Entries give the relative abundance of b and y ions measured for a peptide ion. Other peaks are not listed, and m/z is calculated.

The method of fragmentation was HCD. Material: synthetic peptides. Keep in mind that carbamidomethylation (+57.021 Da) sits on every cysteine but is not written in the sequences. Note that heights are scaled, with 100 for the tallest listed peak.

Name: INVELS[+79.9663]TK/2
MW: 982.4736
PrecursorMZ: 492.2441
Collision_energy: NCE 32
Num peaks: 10
147.11 13 y1
228.13 100 b2
248.16 17 y2
327.20 8 b3
415.16 10 y3
456.25 4 b4
528.24 9 y4
657.29 10 y5
756.35 39 y6
870.40 33 y7

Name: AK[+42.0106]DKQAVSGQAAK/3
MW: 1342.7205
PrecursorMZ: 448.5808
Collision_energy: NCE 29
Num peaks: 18
147.11 11 y1
218.15 4 y2
242.15 17 b2
281.15 3 y6++
289.19 9 y3
307.17 3 b5++
342.69 17 b6++
357.18 7 b3
474.27 18 y5
485.27 7 b4
494.28 2 y10++
551.80 4 y11++
561.30 100 y6
613.33 14 b5
636.85 8 y12++
660.37 15 y7
684.37 39 b6
731.40 9 y8

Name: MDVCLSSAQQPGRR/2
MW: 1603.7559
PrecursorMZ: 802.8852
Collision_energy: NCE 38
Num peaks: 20
175.12 40 y1
247.07 62 b2
331.22 2 y2
346.14 28 b3
406.73 4 y7++
450.24 5 y8++
485.29 14 y4
493.76 5 y9++
506.17 12 b4
550.30 9 y10++
619.26 3 b5
630.32 13 y11++
679.85 100 y12++
737.36 3 y13++
741.41 3 y6
899.48 4 y8
986.51 13 y9
1099.60 6 y10
1259.63 5 y11
1430.65 4 b13

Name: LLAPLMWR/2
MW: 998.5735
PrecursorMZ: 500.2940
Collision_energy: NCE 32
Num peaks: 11
175.12 13 y1
227.18 63 b2
298.21 8 b3
351.69 48 y5++
361.20 5 y2
387.21 8 y6++
492.24 19 y3
605.32 19 y4
702.38 100 y5
773.41 83 y6
886.50 12 y7